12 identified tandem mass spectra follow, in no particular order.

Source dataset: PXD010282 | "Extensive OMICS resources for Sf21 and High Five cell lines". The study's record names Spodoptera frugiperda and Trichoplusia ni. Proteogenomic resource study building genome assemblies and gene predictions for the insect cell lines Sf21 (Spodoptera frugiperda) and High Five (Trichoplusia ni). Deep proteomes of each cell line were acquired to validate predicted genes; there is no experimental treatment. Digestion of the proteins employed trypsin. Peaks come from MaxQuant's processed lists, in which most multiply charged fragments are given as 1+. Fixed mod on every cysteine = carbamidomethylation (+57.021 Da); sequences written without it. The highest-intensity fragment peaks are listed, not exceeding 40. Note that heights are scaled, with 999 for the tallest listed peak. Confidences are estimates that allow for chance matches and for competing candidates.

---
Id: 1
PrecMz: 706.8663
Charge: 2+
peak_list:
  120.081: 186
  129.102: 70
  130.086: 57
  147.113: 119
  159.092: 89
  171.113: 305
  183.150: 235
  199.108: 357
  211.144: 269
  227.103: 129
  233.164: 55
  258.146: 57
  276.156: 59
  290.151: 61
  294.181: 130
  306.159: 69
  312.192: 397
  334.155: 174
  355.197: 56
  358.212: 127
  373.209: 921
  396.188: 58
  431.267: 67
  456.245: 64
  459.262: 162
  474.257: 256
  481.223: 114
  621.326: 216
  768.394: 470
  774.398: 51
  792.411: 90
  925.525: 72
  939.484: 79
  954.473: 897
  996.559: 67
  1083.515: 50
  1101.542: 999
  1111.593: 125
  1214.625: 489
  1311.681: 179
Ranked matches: {"TPLFWFFTPEK": "99%"}
Explained intensity: 94% | Bonds covered: 10 of 10
Annotation:
m/z 147.113: y1
m/z 276.156: y2
m/z 373.209: y3
m/z 474.257: y4
m/z 621.326: y5
m/z 768.394: y6
m/z 954.473: y7
m/z 1101.542: y8
m/z 1214.625: y9
m/z 1311.681: y10
m/z 199.108: b2
m/z 312.192: b3
m/z 459.262: b4
m/z 792.411: b6
m/z 939.484: b7
m/z 129.102: y1-H2O
m/z 130.086: y1-NH3
m/z 258.146: y2-H2O
m/z 355.197: y3-H2O
m/z 456.245: y4-H2O
m/z 294.181: b3-H2O
m/z 774.398: b6-H2O
m/z 171.113: a2
m/z 431.267: a4
m/z 183.150: int PL-CO
m/z 211.144: int PL
m/z 227.103: int PE
m/z 306.159: int FW-CO
m/z 334.155: int FW
m/z 358.212: int PLF
m/z 481.223: int FWF
m/z 120.081: immonium F
m/z 159.092: immonium W

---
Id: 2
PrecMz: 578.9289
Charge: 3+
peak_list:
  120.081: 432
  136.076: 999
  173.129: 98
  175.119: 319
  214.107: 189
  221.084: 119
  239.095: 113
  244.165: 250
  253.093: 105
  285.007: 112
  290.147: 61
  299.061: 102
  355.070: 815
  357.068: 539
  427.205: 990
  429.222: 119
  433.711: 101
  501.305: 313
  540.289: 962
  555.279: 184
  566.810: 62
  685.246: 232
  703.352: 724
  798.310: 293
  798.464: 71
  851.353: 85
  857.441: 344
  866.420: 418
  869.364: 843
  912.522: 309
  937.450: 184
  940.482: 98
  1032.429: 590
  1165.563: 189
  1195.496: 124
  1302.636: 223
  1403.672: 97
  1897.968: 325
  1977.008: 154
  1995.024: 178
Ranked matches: {"DSETHDLAYYIHDR": "99%"}
Explained intensity: 60% | Bonds covered: 11 of 13
Annotation:
m/z 175.119: y1
m/z 290.147: y2
m/z 427.205: y3
m/z 214.107: y3 2+
m/z 540.289: y4
m/z 703.352: y5
m/z 866.420: y6
m/z 433.711: y6 2+
m/z 937.450: y7
m/z 1165.563: y9
m/z 1302.636: y10
m/z 1403.672: y11
m/z 685.246: b6
m/z 869.364: b8
m/z 1032.429: b9
m/z 1195.496: b10
m/z 851.353: b8-H2O
m/z 253.093: int HD
m/z 136.076: immonium Y

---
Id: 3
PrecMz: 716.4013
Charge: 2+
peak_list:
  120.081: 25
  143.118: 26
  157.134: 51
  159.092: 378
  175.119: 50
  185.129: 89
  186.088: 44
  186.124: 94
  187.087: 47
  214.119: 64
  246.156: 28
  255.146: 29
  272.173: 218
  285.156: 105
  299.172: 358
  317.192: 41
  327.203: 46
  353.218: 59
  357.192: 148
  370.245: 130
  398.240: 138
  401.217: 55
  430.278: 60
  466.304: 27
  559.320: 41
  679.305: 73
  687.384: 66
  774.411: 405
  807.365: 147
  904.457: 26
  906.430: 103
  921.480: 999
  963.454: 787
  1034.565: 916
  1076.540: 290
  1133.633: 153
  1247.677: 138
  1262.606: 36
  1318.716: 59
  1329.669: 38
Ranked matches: {"IANVLFSQELAAR": "99%"}
Explained intensity: 63% | Bonds covered: 12 of 12
Annotation:
m/z 175.119: y1
m/z 246.156: y2
m/z 317.192: y3
m/z 430.278: y4
m/z 559.320: y5
m/z 687.384: y6
m/z 774.411: y7
m/z 921.480: y8
m/z 1034.565: y9
m/z 1133.633: y10
m/z 1247.677: y11
m/z 1318.716: y12
m/z 185.129: b2
m/z 299.172: b3
m/z 398.240: b4
m/z 904.457: y8-NH3
m/z 157.134: a2
m/z 370.245: a4
m/z 186.088: int AN
m/z 186.124: int NV-CO
m/z 214.119: int NV
m/z 285.156: int ANV
m/z 327.203: int NVL
m/z 120.081: immonium F

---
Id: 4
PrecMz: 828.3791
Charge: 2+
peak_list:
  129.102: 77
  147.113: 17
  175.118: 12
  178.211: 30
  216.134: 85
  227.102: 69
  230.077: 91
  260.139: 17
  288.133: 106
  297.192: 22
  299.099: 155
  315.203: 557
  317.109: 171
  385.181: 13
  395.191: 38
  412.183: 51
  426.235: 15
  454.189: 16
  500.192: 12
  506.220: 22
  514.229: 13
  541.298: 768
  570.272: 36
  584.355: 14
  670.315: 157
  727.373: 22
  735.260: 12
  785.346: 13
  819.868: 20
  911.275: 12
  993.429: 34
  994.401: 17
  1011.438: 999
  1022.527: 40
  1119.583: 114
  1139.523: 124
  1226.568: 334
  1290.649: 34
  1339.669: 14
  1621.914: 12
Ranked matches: {"DNSISKPEDFSSSSR": "99%"}
Explained intensity: 55% | Bonds covered: 8 of 14
Annotation:
m/z 175.118: y1
m/z 670.315: y6
m/z 785.346: y7
m/z 1011.438: y9
m/z 506.220: y9 2+
m/z 1139.523: y10
m/z 570.272: y10 2+
m/z 1226.568: y11
m/z 1339.669: y12
m/z 230.077: b2
m/z 317.109: b3
m/z 993.429: y9-H2O
m/z 994.401: y9-NH3
m/z 299.099: b3-H2O
m/z 412.183: b4-H2O
m/z 500.192: b5-NH3
m/z 819.868: p-NH3 2+
m/z 216.134: int SK
m/z 227.102: int PE

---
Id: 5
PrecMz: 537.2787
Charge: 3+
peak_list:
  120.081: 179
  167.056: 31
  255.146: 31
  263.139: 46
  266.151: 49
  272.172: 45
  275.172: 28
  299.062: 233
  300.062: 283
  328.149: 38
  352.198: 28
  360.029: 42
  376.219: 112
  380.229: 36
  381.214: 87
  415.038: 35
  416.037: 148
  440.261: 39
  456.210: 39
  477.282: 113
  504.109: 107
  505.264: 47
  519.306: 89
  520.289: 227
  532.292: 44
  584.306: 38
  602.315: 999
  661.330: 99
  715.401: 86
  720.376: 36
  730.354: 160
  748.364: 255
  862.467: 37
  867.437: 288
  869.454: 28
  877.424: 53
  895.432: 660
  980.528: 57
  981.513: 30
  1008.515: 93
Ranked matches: {"IRDFESFLPETQK": "99%"}
Explained intensity: 65% | Bonds covered: 8 of 12
Annotation:
m/z 275.172: y2
m/z 376.219: y3
m/z 505.264: y4
m/z 602.315: y5
m/z 715.401: y6
m/z 862.467: y7
m/z 532.292: b4
m/z 661.330: b5
m/z 748.364: b6
m/z 895.432: b7
m/z 1008.515: b8
m/z 584.306: y5-H2O
m/z 730.354: b6-H2O
m/z 877.424: b7-H2O
m/z 867.437: a7
m/z 980.528: a8
m/z 328.149: int PET
m/z 456.210: int PETQ
m/z 120.081: immonium F

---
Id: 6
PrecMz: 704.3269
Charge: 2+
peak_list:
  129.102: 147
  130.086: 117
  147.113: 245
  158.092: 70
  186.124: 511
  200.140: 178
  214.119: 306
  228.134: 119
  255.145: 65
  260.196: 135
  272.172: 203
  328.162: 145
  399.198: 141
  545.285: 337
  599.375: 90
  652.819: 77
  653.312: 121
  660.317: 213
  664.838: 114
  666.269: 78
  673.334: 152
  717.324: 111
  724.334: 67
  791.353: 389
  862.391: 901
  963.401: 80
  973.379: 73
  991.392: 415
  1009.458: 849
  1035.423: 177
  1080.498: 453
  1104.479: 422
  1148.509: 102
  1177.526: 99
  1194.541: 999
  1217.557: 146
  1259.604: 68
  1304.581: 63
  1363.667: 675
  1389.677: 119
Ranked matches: {"NVNAFAMDCIPR": "99%"}
Explained intensity: 58% | Bonds covered: 8 of 11
Annotation:
m/z 272.172: y2
m/z 545.285: y4
m/z 660.317: y5
m/z 791.353: y6
m/z 862.391: y7
m/z 1009.458: y8
m/z 1080.498: y9
m/z 1194.541: y10
m/z 214.119: b2
m/z 328.162: b3
m/z 399.198: b4
m/z 158.092: y1-NH3
m/z 255.145: y2-NH3
m/z 1177.526: y10-NH3
m/z 186.124: a2

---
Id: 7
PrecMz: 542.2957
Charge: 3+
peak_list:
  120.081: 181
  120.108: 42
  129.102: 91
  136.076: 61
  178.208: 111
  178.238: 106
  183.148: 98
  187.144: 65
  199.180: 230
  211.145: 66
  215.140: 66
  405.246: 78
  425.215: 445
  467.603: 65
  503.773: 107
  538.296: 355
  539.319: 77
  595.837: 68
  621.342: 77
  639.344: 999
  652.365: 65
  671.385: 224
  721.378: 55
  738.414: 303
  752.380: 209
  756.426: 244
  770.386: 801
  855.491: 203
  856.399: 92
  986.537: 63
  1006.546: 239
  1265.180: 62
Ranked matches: {"KLENLGTVMTLYSR": "90%"}
Explained intensity: 65% | Bonds covered: 5 of 13
Annotation:
m/z 425.215: y3
m/z 538.296: y4
m/z 639.344: y5
m/z 770.386: y6
m/z 756.426: b7
m/z 855.491: b8
m/z 986.537: b9
m/z 621.342: y5-H2O
m/z 752.380: y6-H2O
m/z 738.414: b7-H2O
m/z 187.144: int TL-CO
m/z 215.140: int TL
m/z 136.076: immonium Y

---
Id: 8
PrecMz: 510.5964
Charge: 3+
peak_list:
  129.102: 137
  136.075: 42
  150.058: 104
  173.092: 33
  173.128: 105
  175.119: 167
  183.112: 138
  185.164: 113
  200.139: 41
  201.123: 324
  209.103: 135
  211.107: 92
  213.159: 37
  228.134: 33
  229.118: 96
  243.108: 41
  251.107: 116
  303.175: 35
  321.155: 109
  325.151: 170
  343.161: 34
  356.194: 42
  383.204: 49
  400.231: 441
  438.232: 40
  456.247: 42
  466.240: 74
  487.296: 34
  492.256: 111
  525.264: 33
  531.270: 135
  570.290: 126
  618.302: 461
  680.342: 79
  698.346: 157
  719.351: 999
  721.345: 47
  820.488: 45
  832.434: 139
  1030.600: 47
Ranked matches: {"EVNLNQITSMPQR": "99%"}
Explained intensity: 72% | Bonds covered: 11 of 12
Annotation:
m/z 175.119: y1
m/z 303.175: y2
m/z 400.231: y3
m/z 531.270: y4
m/z 618.302: y5
m/z 719.351: y6
m/z 832.434: y7
m/z 229.118: b2
m/z 343.161: b3
m/z 456.247: b4
m/z 570.290: b5
m/z 698.346: b6
m/z 383.204: y3-NH3
m/z 211.107: b2-H2O
m/z 325.151: b3-H2O
m/z 438.232: b4-H2O
m/z 680.342: b6-H2O
m/z 201.123: a2
m/z 200.139: int NL-CO
m/z 228.134: int NL
m/z 243.108: int NQ
m/z 356.194: int LNQ

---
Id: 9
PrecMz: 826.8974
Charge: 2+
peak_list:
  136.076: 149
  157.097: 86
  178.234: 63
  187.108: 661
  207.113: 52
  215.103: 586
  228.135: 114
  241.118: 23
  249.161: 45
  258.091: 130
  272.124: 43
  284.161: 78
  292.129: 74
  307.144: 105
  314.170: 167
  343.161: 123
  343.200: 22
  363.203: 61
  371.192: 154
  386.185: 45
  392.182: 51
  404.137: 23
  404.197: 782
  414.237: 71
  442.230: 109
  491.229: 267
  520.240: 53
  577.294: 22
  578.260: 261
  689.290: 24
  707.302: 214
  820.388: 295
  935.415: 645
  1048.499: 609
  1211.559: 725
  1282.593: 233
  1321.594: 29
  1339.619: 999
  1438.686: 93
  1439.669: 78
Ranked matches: {"DVVGAYLDLESSPCK": "99%"}
Explained intensity: 92% | Bonds covered: 12 of 14
Annotation:
m/z 307.144: y2
m/z 404.197: y3
m/z 491.229: y4
m/z 578.260: y5
m/z 707.302: y6
m/z 820.388: y7
m/z 935.415: y8
m/z 1048.499: y9
m/z 1211.559: y10
m/z 1282.593: y11
m/z 1339.619: y12
m/z 1438.686: y13
m/z 215.103: b2
m/z 314.170: b3
m/z 371.192: b4
m/z 442.230: b5
m/z 386.185: y3-H2O
m/z 689.290: y6-H2O
m/z 187.108: a2
m/z 343.200: a4
m/z 414.237: a5
m/z 157.097: int VG
m/z 228.135: int VGA
m/z 258.091: int PC
m/z 272.124: int SSP
m/z 292.129: int GAY
m/z 392.182: int YLD
m/z 136.076: immonium Y

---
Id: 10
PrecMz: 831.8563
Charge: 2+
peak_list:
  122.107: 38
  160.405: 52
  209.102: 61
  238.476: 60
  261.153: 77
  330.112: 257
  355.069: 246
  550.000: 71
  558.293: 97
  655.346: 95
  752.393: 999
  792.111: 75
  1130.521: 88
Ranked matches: {"EAM(+15.99)ANSGSM(+15.99)PPPAENK": "90%"}
Explained intensity: 73% | Bonds covered: 5 of 15
Annotation:
m/z 261.153: y2
m/z 558.293: y5
m/z 655.346: y6
m/z 752.393: y7
m/z 1130.521: y11
m/z 330.112: b3-H2O

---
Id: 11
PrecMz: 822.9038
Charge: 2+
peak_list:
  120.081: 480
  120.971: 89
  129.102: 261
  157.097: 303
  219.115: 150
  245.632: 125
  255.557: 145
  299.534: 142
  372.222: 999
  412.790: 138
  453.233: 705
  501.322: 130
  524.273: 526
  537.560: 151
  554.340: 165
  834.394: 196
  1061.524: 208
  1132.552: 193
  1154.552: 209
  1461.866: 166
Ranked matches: {"AFFFANLIDTSNER": "90%"}
Explained intensity: 22% | Bonds covered: 4 of 13
Annotation:
m/z 834.394: y7
m/z 1061.524: y9
m/z 1132.552: y10
m/z 219.115: b2
m/z 120.081: immonium F

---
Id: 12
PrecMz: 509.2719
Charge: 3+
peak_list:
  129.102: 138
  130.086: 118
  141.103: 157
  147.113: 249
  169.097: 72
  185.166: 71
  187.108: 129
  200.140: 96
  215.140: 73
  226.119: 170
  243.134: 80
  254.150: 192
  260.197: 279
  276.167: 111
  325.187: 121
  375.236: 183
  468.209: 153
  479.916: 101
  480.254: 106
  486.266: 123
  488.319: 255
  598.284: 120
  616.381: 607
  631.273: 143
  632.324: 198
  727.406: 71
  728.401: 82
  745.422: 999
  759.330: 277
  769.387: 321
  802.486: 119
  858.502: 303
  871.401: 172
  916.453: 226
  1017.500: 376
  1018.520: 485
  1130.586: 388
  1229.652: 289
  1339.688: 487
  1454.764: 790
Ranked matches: {"APQVITFHNEEIK": "99%"}
Explained intensity: 43% | Bonds covered: 10 of 12
Annotation:
m/z 147.113: y1
m/z 260.197: y2
m/z 632.324: y5
m/z 769.387: y6
m/z 916.453: y7
m/z 1017.500: y8
m/z 1130.586: y9
m/z 1229.652: y10
m/z 1454.764: y12
m/z 169.097: b2
m/z 129.102: y1-H2O
m/z 130.086: y1-NH3
m/z 141.103: a2
m/z 215.140: int IT
m/z 226.119: int PQ
m/z 243.134: int EI
m/z 325.187: int PQV